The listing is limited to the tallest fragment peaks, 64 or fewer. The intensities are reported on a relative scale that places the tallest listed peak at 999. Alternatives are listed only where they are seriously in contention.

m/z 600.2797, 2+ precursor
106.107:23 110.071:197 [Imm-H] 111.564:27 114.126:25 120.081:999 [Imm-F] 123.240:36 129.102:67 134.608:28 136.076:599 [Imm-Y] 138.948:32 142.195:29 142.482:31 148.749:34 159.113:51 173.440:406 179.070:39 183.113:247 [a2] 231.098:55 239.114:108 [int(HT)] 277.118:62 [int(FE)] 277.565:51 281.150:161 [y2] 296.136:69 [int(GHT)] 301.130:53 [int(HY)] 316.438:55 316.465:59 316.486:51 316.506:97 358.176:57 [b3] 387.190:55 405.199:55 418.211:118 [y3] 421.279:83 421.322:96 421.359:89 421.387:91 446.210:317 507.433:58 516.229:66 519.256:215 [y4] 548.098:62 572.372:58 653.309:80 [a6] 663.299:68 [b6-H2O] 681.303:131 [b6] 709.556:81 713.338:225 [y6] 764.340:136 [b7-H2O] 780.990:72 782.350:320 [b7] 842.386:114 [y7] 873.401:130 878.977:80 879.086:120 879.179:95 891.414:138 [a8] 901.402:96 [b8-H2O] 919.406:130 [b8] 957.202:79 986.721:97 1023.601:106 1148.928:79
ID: [Gln->pyro-Glu]-QVFEGHTHYV
Assignment confidence: 99%
Modifications: cyclisation to pyroglutamate on the N-terminus
Elemental formula: C56H74N14O16
Error: +3.4 ppm
Share of listed intensity explained: 58%
Source protein: Coatomer subunit beta' (COPB2, P35606)
Neutral mass: 1198.545 Da

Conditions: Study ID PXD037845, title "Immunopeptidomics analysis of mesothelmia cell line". The sample material stems from Homo sapiens. HLA class I immunopeptidome of a patient-derived epithelioid mesothelioma cell line, explored to find candidate tumor antigens (cancer testis antigens, endogenous retrovirus-derived and modified peptides) for vaccines. HLA-I peptides were immunoprecipitated from one cell line and fractionated into 10 pooled RP-HPLC fractions, each analysed by LC-MS/MS. Was there a digestion step? No, the peptides were measured without protease treatment. The mass spectrometer used for acquisition was Orbitrap Fusion.